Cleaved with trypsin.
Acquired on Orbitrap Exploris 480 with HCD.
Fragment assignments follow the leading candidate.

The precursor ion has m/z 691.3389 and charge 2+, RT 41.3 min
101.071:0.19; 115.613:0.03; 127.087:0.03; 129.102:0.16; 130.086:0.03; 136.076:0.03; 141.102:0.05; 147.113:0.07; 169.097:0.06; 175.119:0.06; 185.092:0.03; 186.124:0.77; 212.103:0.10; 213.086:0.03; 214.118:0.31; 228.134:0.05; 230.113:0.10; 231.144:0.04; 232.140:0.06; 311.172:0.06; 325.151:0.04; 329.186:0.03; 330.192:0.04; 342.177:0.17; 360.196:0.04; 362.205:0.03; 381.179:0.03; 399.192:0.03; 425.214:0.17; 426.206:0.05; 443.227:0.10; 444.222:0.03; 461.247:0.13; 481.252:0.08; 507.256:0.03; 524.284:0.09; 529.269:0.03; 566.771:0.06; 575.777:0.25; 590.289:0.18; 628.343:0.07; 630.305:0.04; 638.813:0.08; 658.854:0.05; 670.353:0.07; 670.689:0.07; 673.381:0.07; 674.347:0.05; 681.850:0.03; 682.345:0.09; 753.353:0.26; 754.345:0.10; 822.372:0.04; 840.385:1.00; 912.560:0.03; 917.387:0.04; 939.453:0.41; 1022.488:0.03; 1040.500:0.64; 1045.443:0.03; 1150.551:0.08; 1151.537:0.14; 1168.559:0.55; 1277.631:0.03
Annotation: y1 +R = 175.119; y2 +G = 232.140; y3 +Q = 360.196; y4 +T = 461.247; y5 +E = 590.289; y6 +Y = 753.353; y7 +S = 840.385; y8 +V = 939.453; y9 +T = 1040.500; y10 +Q = 1168.559; b2 +NV = 214.118; b3 +Q = 342.177; b4 +T = 443.227; y4-NH3 = 444.222; y7-H2O = 822.372; y10-NH3 = 1151.537; y10-H2O^2 = 575.777; b3-NH3 = 325.151; b4-H2O = 425.214; b5-H2O = 524.284; a2 = 186.124; int QT-H2O = 212.103; int VQ = 228.134; int QT = 230.113; immonium Q = 101.071; immonium Y = 136.076
Top candidate: NVQTVSYETQGR
How sure: very strong
Formula: C57H92N18O22 | Precursor error: -0.1 ppm | Share of listed intensity explained: 75% | Backbone bonds with an ion: 10 of 11 | From protein: Gylcosyl hydrolase 115 C-terminal domain-containing protein (DWX27_15810, A0A3E4KZ17) | Protein positions: 721-732 | Taxon: Bacteroides intestinalis | Neutral mass: 1380.663 Da | Residues the ladder does not order: N1-V2